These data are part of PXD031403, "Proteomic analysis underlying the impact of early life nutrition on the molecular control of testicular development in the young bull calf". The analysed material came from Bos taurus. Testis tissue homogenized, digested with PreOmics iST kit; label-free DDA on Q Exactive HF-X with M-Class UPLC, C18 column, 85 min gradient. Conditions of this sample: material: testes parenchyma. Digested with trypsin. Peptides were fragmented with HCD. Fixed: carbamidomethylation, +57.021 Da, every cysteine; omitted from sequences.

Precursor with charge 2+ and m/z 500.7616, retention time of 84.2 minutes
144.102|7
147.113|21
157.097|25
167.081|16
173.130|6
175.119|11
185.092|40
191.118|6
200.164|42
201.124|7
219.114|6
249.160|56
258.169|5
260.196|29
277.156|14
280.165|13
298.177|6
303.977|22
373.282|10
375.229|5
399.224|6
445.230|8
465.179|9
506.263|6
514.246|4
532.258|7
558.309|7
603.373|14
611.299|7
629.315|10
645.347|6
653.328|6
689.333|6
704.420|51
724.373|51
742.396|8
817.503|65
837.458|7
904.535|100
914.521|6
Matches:
1. YLAFMDLK [99%]
Mods: none
Calculated mass: 999.5099 Da
Bonds covered: 7 of 7
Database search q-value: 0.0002
Protein's organism: Bos taurus
Order taken from the database: none
Peak identities:
144.102|7 <unknown>
147.113|21 <y1>
157.097|25 <unknown>
167.081|16 <unknown>
173.130|6 <unknown>
175.119|11 <unknown>
185.092|40 <unknown>
191.118|6 <unknown>
200.164|42 <unknown>
201.124|7 <unknown>
219.114|6 <unknown>
249.160|56 <a2>
258.169|5 <unknown>
260.196|29 <y2>
277.156|14 <b2>
280.165|13 <unknown>
298.177|6 <unknown>
303.977|22 <unknown>
373.282|10 <unknown>
375.229|5 <y3>
399.224|6 <unknown>
445.230|8 <unknown>
465.179|9 <int AFMD>
506.263|6 <y4>
514.246|4 <unknown>
532.258|7 <unknown>
558.309|7 <unknown>
603.373|14 <unknown>
611.299|7 <unknown>
629.315|10 <unknown>
645.347|6 <unknown>
653.328|6 <y5>
689.333|6 <unknown>
704.420|51 <unknown>
724.373|51 <y6>
742.396|8 <unknown>
817.503|65 <unknown>
837.458|7 <y7>
904.535|100 <unknown>
914.521|6 <unknown>